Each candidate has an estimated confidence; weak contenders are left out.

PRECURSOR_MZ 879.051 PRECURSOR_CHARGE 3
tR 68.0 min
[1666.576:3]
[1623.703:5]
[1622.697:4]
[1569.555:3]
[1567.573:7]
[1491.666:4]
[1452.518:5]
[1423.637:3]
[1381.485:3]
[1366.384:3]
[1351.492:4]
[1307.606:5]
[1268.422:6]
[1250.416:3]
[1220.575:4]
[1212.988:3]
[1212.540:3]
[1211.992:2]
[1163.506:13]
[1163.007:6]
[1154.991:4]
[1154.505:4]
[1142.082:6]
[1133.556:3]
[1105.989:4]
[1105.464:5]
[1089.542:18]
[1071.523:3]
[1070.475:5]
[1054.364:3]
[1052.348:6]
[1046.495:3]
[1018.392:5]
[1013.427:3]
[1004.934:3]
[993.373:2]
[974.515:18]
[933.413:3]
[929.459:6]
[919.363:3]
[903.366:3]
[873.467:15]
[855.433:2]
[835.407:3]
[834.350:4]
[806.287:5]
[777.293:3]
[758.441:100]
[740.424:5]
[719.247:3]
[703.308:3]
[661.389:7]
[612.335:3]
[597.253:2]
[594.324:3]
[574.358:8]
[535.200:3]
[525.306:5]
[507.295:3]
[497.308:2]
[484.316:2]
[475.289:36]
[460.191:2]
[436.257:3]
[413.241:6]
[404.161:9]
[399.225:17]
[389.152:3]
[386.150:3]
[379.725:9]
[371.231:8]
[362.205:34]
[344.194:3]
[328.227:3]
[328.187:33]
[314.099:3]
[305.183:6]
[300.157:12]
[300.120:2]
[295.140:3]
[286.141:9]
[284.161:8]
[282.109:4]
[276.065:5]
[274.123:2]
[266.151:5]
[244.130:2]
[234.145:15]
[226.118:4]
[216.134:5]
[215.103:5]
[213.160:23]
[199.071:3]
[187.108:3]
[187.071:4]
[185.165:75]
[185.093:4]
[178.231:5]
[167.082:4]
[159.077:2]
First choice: LVDAIC[Carbamidomethyl]DKMS[Phospho]DSMDTDPSVLGASK [80%]; or LVDAIC[Carbamidomethyl]DKMSDS[Phospho]MDTDPSVLGASK [15%]
Same sequence; the site is what is uncertain.
Protein: Ras-related protein Rab-3B (Rab3b, Q9CZT8); Protein's organism: Mus musculus
Peak assignments for the leading candidate: 234.145: y2 | 305.183: y3 | 362.205: y4 | 475.289: y5 | 574.358: y6 | 661.389: y7 | 758.441: y8 | 379.725: y8++ | 873.467: y9 | 974.515: y10 | 1089.542: y11 | 1220.575: y12 | 1307.606: y13 | 1211.992: y22++ | 213.160: b2 | 328.187: b3 | 399.225: b4 | 1046.495: b9 | 216.134: y2-H2O | 344.194: y4-H2O | 740.424: y8-H2O | 1071.523: y11-H2O | 703.308: y14-NH3++ | 1491.666: y15-H3PO4 | 1622.697: y16-H3PO4 | 933.413: y18-H3PO4++ | 1013.427: y19-H3PO4++ | 1163.007: y22-H3PO4++ | 1212.540: y23-H3PO4++ | 185.165: a2 | 371.231: a4 | 159.077: internal-AS | 167.082: internal-PS-H2O | 185.093: internal-PS | 187.071: internal-DA | 187.108: internal-SV | 215.103: internal-VD | 244.130: internal-DK | 266.151: internal-PSV-H2O | 274.123: internal-IC[Carbamidomethyl] | 276.065: internal-C[Carbamidomethyl]D | 282.109: internal-DPS-H2O | 284.161: internal-PSV | 286.141: internal-VDA | 300.120: internal-DPS | 300.157: internal-DAI | 389.152: internal-IC[Carbamidomethyl]D | 404.161: internal-C[Carbamidomethyl]DK | 525.306: internal-PSVLGA | 535.200: internal-C[Carbamidomethyl]DKM | 1163.506: y22-H3PO4++ M+1 | 1623.703: y16-H3PO4 M+1

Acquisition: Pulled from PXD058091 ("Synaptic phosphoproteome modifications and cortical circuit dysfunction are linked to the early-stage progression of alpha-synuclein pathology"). The analysed material came from Mus musculus. Conditions of this sample: strain: C57; material: sensorimotor cortex homogenate; treatment: alpha-synuclein preformed fibrils; time: 3 months post-injection; extract: phosphopeptide enrichment (PolyMAC). Proteolysis was carried out with trypsin. MS/MS on Orbitrap Fusion Lumos, fragmentation by HCD.